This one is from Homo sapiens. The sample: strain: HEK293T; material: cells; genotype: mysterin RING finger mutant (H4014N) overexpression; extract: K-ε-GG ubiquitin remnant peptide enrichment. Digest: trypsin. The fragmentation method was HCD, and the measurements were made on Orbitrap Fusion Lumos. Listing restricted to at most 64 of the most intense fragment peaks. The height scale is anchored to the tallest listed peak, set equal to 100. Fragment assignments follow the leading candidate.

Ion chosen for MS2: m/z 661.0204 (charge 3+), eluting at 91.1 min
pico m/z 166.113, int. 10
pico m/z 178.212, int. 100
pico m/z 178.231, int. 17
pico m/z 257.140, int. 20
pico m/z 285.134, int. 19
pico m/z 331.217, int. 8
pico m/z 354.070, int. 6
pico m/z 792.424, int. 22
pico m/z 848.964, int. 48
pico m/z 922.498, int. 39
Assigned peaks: 331.22 [y2]; 166.11 [y2++]; 792.42 [y12++]; 848.96 [y13++]; 922.50 [y14++]; 285.13 [b2]; 257.14 [a2]
Peptide candidates:
#1 HFIFFVQEFNLIDRR, 0.90
Elemental formula: C95H137N25O22; Error: +1.2 ppm; Explained intensity: 57%; Backbone bonds with an ion: 4 of 14; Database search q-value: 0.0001; Order not fixed by the main ion series: F4-D13